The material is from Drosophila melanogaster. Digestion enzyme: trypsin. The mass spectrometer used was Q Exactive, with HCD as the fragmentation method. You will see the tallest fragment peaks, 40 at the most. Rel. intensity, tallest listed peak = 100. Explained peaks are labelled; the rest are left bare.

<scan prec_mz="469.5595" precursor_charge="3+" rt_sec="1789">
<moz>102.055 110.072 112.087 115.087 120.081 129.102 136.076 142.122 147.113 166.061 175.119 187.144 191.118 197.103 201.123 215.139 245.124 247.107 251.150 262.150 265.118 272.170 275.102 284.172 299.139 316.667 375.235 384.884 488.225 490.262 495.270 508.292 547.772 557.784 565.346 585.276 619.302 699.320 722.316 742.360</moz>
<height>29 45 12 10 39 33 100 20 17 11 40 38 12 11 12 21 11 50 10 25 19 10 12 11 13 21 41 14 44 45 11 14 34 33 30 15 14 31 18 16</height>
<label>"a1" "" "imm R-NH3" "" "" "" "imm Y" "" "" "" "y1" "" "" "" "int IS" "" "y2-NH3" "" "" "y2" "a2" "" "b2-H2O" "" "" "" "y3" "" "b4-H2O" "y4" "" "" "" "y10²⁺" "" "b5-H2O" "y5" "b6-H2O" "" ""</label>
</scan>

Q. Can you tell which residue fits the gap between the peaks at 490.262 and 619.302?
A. With a residue mass of 129.043, glutamate (E) matches the gap of 129.040.

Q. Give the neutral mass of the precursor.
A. That works out to 1405.657 Da: (m/z − 1.00728) × 3.

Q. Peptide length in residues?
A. Length: 12 residues.

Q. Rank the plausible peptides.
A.
  EYGRPNAEDISR, probability 0.99

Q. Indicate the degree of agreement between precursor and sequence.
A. Error in ppm: -1.4 (calculated m/z 469.5601).